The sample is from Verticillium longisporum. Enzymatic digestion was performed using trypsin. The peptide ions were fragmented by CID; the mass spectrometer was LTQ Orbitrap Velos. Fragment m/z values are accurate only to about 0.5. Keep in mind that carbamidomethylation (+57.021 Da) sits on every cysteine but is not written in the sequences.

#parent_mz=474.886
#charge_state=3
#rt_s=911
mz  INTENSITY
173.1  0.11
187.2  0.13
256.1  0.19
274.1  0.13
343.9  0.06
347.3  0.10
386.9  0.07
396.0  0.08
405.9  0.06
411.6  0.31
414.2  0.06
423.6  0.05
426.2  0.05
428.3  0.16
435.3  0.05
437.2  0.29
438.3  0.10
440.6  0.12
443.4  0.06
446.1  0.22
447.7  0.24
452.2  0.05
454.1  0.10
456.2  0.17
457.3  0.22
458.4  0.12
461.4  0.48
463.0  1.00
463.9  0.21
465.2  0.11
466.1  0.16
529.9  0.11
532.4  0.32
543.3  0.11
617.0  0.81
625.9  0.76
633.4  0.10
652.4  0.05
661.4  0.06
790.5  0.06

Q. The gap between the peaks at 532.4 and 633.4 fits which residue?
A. That is a gap of 101.0, so it matches threonine (T) (residue mass 101.0).

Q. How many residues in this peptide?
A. Residue count: 13.

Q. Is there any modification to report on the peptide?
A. The answer is yes: oxidation on M6.

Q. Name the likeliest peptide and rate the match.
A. TAFHDM(+15.99)ATANTAR
How sure: 0.99
Lower-ranked matches: none found

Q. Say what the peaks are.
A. y11-H2O 2+ = 617.0 | y11 2+ = 625.9 | y4 = 461.4 | y5 = 532.4 | b8-H2O 2+ = 437.2 | b8 2+ = 446.1 | b4 = 457.3 | y10-H2O 2+ = 543.3 | b10-H2O 2+ = 529.9 | b2 = 173.1 | y6 = 633.4 | y3 = 347.3 | b7 2+ = 396.0 | b7-H2O 2+ = 386.9 | b7 = 790.5 | y12 2+ = 661.4 | y4-H2O = 443.4 | y7-H2O 2+ = 343.9 | y12-H2O 2+ = 652.4 | y8 2+ = 426.2